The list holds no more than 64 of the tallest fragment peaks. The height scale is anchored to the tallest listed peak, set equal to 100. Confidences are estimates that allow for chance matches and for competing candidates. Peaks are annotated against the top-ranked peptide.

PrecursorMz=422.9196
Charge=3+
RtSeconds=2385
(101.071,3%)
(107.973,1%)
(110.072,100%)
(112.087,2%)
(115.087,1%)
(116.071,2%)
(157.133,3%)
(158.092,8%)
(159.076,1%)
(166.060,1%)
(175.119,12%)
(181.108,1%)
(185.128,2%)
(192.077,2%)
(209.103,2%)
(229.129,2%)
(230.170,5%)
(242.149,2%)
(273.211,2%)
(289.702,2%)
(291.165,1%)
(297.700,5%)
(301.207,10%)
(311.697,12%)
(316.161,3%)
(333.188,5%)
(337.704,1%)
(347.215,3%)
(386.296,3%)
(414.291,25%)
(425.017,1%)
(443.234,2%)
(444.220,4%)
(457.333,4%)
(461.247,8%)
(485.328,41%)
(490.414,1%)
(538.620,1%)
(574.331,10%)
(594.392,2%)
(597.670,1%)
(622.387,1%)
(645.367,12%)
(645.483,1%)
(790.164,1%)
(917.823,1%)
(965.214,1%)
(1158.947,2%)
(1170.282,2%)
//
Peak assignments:
175.119 y1 +R
333.188 y3 +SA
461.247 y4 +Q
574.331 y5 +L
645.367 y6 +A
301.207 b1 +(+229.16)-A
414.291 b2 +L
485.328 b3 +A
622.387 b4 +H
311.697 b4^2+
347.215 b5^2+ +A
158.092 y1-NH3
229.129 y2-NH3
316.161 y3-NH3
443.234 y4-H2O
444.220 y4-NH3
273.211 a1
386.296 a2
457.333 a3
594.392 a4
157.133 internal LA-CO
159.076 internal SA
181.108 internal AH-CO
185.128 internal LA
209.103 internal AH
242.149 internal LQ
101.071 Imm-Q
110.072 Imm-H
112.087 Imm-R-NH3
230.170 intact tag
Best match: (+229.16)-ALAHALQSAR
ID confidence: 99%
Modifications: a TMT 6/10/11-plex tag on the N-terminus
Chemical formula: C52[13C]4H96N17[15N]O15
Monoisotopic mass: 1265.7407 Da
Precursor error: -2.9 ppm
Intensity explained: 91%
Observed mass: 1265.737 Da

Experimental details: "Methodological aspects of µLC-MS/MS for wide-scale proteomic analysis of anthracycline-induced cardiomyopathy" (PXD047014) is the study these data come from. Source organism: Oryctolagus cuniculus. Sample details: strain: New Zealand White; material: left ventricular myocardium; tmt channels: daunorubicin-treated and saline control, 3 animals each. Proteins were subjected to digestion with trypsin. Fragmentation: HCD; instrument: Q Exactive.